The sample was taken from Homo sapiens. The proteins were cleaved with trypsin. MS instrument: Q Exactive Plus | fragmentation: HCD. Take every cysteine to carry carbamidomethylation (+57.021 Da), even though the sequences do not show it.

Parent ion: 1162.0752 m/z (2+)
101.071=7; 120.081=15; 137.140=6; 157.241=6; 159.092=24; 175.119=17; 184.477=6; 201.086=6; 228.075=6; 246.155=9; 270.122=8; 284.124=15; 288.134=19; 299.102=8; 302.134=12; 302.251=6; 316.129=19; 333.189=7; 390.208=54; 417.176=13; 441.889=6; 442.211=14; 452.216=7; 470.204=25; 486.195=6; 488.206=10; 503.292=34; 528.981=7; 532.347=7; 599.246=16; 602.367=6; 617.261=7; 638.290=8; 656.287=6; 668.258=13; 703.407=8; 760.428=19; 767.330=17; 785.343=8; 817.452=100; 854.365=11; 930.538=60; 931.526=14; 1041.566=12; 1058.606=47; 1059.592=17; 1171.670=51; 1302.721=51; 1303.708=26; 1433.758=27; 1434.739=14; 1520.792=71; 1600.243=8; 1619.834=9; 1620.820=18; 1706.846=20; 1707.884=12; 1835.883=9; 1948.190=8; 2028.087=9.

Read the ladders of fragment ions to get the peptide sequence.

The neutral mass of the precursor (m/z 1162.0752, 2+) is 2322.136 Da.

y ladder from the C-terminus, baseline water + proton = 19.018:
y1 175.119: +156.101 = R
y2 246.155: +71.036 = A
y3 333.189: +87.034 = S
y4 390.208: +57.019 = G
y5 503.292: +113.084 = L/I
y6 602.367: +99.075 = V
y7 703.407: +101.040 = T
y8 760.428: +57.021 = G
y9 817.452: +57.024 = G
y10 930.538: +113.086 = L/I
y11 1058.606: +128.068 = Q
y13 1302.721: +244.115 = a gap that may be F + P, or L/I + M (this step gives no order)
y14 1433.758: +131.037 = M
y15 1520.792: +87.034 = S
Taking the last y ion from MH+ leaves 802.35 = a gap, left open

b series, N-terminal residue first, counted from a proton (1.007):
b2 201.086: +200.079 = a gap that may be A + E (this step gives no order)
b3 302.134: +101.048 = T
b4 488.206: +186.072 = W
b5 617.261: +129.055 = E

Joining the ladders at b 617.261 and y 1520.792: 186.10 = a gap that may be W, or S + V (this step gives no order)

Sequence with mass gaps: <200.079>TWE<186.10>SM<244.115>QLGGTVLGSAR. L is written for L/I.

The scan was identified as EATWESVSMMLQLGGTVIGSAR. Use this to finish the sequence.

Gap 200.079 -> EA (200.080)
Gap 186.10 -> SV (186.100)
Gap 244.115 -> ML (244.125)
Whole peptide: calculated 2322.135 Da, measured 2322.136.

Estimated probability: 99%
Ions assigned: Imm-Q = 101.071, Imm-W = 159.092, y(1) = 175.119, b(2) = 201.086, y(2) = 246.155, int TW-18 = 270.122, b(3)-18 = 284.124, int TW = 288.134, b(3) = 302.134, int WE = 316.129, y(3) = 333.189, y(4) = 390.208, int TWE = 417.176, b(4)-18 = 470.204, b(4) = 488.206, y(5) = 503.292, b(5)-18 = 599.246, y(6) = 602.367, b(5) = 617.261, y(7) = 703.407, y(8) = 760.428, b(7)-18 = 785.343, y(9) = 817.452, y(10) = 930.538, y(11)-17 = 1041.566, y(11) = 1058.606, y(12) = 1171.670, y(13) = 1302.721, y(14) = 1433.758, y(15) = 1520.792, y(16) = 1619.834